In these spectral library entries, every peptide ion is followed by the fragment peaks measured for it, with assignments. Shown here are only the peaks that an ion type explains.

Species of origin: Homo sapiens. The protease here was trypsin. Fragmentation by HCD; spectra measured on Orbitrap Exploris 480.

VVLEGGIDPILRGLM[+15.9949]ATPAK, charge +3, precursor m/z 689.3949
  129.102 11.8 = y1-H2O
  130.086 5.9 = y1-NH3
  143.118 6.2 = internal GI-CO
  147.113 16.3 = y1
  171.113 5.3 = internal GI
  171.149 83.7 = a2
  185.165 8.6 = internal VL-CO
  199.144 74.6 = b2
  200.140 4.4 = y2-H2O
  201.123 4.0 = y2-NH3
  211.145 4.4 = internal PI
  213.160 5.5 = internal VL
  215.139 16.4 = internal LE-CO
  229.118 4.6 = internal ID
  243.134 24.6 = internal LE
  312.228 12.2 = b3
  315.203 25.6 = y3
  441.270 7.8 = b4
  610.380 12.3 = y12-CH4SO^2
  623.350 14.1 = y18^3
  642.379 52.5 = y12^2
  699.893 16.1 = y13^2
  747.406 4.5 = y7
  756.434 9.2 = y14^2
  781.457 17.3 = y16-CH4SO^2
  784.945 21.0 = y15^2
  813.456 79.0 = y16^2
  813.957 86.5 = y16^2+i
  845.978 13.2 = y17-CH4SO^2
  868.973 14.2 = y17-H2O^2
  877.976 63.6 = y17^2
  902.521 15.9 = y18-CH4SO^2
  903.023 25.0 = y18-CH4SO^2+i
  934.519 100.0 = y18^2
  984.053 7.1 = y19^2
Confidence: 99%

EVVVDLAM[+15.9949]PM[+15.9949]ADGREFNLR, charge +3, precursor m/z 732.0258
  120.081 5.1 = immonium F
  171.149 14.0 = internal VV-CO
  175.119 3.5 = y1
  199.144 8.6 = internal VV
  201.123 70.8 = a2
  211.108 13.6 = b2-H2O
  215.102 2.7 = internal VD
  229.118 73.9 = b2
  300.155 4.6 = internal DLA
  310.176 24.1 = b3-H2O
  314.171 14.1 = internal VVD
  328.186 38.5 = b3
  399.260 4.1 = a4
  409.244 6.4 = b4-H2O
  427.255 6.4 = b4
  431.159 2.4 = internal PM[+15.9949]AD
  446.243 12.9 = y7^2
  447.190 2.3 = internal DLAM[+15.9949]
  524.270 8.9 = b5-H2O
  542.282 3.9 = b5
  612.793 2.5 = y10^2
  622.965 2.3 = y16^3
  629.320 19.3 = y11-CH4SO^2
  637.354 2.7 = b6-H2O
  652.805 3.7 = y11-NH3^2
  655.366 2.7 = b6
  661.319 45.6 = y11^2
  702.837 15.7 = y12-CH4SO^2
  708.392 2.2 = b7-H2O
  734.837 27.8 = y12^2
  738.356 33.2 = y13-CH4SO^2
  770.355 59.2 = y13^2
  794.898 21.7 = y14-CH4SO^2
  826.897 39.7 = y14^2
  852.411 69.1 = y15-CH4SO^2
  875.404 2.6 = y15-H2O^2
  875.902 3.7 = y15-NH3^2
  884.410 100.0 = y15^2
  891.479 8.3 = y7
  901.945 55.1 = y16-CH4SO^2
  933.945 70.3 = y16^2
  951.480 35.0 = y17-CH4SO^2
  983.479 41.3 = y17^2
Confidence: 99%